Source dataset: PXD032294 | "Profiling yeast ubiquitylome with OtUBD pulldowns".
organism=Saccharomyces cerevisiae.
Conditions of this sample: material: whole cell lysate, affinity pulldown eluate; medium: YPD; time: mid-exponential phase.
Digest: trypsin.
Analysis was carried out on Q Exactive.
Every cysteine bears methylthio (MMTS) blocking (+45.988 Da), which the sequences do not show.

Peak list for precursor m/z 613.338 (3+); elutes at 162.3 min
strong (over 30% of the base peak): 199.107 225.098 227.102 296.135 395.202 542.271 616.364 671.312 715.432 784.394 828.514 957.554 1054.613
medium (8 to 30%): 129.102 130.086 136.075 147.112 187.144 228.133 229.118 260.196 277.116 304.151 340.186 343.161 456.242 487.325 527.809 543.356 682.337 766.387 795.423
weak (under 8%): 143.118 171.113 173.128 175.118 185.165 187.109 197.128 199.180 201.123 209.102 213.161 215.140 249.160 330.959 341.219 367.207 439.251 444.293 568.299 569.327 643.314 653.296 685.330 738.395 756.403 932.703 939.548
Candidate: SHAVFEIPEIVENIIK, confident
Modifications: none
Calculated mass: 1836.9985 Da
Intensity explained: 88%
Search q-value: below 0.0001
Neutral mass: 1836.992 Da
Order not fixed by the main ion series: S1-H2
Marked peaks: {"y1-H2O": 129.10, "y1-NH3": 130.09, "internal AV-CO": 143.12, "y1": 147.11, "internal AV": 171.11, "internal IV-CO": 185.17, "y3(2+)": 187.14, "internal PE-CO": 199.11, "internal VE-CO": 201.12, "internal HA": 209.10, "internal IV": 213.16, "b2": 225.10, "internal PE": 227.10, "internal NI": 228.13, "internal VE": 229.12, "y2": 260.20, "internal FE": 277.12, "b3": 296.14, "internal EIP": 340.19, "internal NII": 341.22, "internal VEN": 343.16, "a4": 367.21, "b4": 395.20, "internal PEIV": 439.25, "internal IVEN": 456.24, "y4": 487.33, "y9(2+)": 527.81, "b5": 542.27, "internal PEIVE": 568.30, "y5": 616.36, "a6": 643.31, "b6-H2O": 653.30, "b6": 671.31, "internal PEIVEN": 682.34, "y6": 715.43, "a7": 756.40, "b7-H2O": 766.39, "b7": 784.39, "y7": 828.51, "y8-H2O": 939.55, "y8": 957.55, "y9": 1054.61}